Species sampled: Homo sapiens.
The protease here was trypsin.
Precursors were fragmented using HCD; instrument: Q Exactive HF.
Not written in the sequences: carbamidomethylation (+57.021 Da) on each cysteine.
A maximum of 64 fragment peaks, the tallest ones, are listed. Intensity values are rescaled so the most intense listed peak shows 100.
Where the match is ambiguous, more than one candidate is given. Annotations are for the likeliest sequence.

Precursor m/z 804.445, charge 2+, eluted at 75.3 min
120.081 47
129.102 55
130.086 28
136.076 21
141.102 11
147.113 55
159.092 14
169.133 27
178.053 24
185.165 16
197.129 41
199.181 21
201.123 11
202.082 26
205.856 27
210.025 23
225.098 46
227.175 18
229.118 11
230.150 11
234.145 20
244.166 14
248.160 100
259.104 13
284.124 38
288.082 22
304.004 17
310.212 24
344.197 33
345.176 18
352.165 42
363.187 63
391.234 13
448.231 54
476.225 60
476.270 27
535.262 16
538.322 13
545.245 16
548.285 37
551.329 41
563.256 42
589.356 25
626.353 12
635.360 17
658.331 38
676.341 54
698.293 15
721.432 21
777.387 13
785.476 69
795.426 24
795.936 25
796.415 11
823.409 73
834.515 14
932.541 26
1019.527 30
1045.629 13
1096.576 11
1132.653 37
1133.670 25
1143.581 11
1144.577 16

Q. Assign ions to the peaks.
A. y1 +K = 147.113; y2 +T = 248.160; y3 +D = 363.187; y4 +I = 476.270; y5 +L = 589.356; y7 +PV = 785.476; y8 +F = 932.541; y9 +L = 1045.629; y10 +S = 1132.653; y11 2+ +H = 635.360; b4 = 476.225; b5 +S = 563.256; b6 +L = 676.341; b7 +F = 823.409; b9 +PV = 1019.527; y1-H2O = 129.102; y1-NH3 = 130.086; y2-H2O = 230.150; y3-H2O = 345.176; y11-H2O 2+ = 626.353; b5-H2O = 545.245; b6-H2O = 658.331; a4 = 448.231; a5 = 535.262; precursor-NH3 2+ = 795.936; int(PV-CO) = 169.133; int(PV) = 197.129; int(LI-CO) = 199.181; int(SL) = 201.123; int(HS) = 225.098; int(LI) = 227.175; int(ID) = 229.118; int(PVL) = 310.212; int(FPV) = 344.197; int(PVLID) = 538.322; imm. F = 120.081

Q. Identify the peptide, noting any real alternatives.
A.
1) [-17.0265]-QNIHSLFPVLIDTK (confident, 99%)